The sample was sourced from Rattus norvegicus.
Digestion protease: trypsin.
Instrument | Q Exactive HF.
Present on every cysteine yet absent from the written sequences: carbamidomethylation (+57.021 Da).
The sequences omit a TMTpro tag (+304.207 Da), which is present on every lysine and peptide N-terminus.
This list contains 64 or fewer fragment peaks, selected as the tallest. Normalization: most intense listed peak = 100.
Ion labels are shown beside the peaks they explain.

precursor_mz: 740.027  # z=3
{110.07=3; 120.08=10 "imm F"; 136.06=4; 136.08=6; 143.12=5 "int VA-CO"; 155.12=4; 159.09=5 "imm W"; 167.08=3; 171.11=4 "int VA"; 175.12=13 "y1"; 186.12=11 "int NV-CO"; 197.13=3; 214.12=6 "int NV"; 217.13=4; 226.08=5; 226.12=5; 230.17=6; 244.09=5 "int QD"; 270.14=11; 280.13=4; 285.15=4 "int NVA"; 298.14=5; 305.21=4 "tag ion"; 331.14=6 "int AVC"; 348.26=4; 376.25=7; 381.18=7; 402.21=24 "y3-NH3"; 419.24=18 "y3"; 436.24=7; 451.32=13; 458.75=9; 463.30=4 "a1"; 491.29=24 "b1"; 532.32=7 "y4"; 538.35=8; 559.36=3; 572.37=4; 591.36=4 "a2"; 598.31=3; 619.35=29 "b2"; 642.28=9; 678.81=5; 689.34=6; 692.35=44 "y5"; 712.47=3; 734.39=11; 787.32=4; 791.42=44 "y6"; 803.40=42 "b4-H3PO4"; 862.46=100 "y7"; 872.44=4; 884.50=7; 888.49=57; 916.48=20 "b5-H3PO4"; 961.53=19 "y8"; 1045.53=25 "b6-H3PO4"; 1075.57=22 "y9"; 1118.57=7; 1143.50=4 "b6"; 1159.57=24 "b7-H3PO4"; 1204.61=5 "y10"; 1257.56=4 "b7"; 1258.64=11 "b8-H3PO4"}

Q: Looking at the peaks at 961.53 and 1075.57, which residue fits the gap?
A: gap=114.04; residue=asparagine (N); residue mass=114.04

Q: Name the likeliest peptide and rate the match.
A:
#1 WQDS(+79.97)LENVAVCLPFR - very strong, 99%

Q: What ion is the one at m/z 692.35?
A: The peak at m/z 692.35 belongs to y5, i.e. the last 5 residues (CLPFR), charge 1+.

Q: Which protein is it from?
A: Protein ZNF365 (Znf365, Q5PQS2), residues 13 to 27; it is shared, with other genes numbering 1.

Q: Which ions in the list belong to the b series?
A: b1, b2, b6 and b7.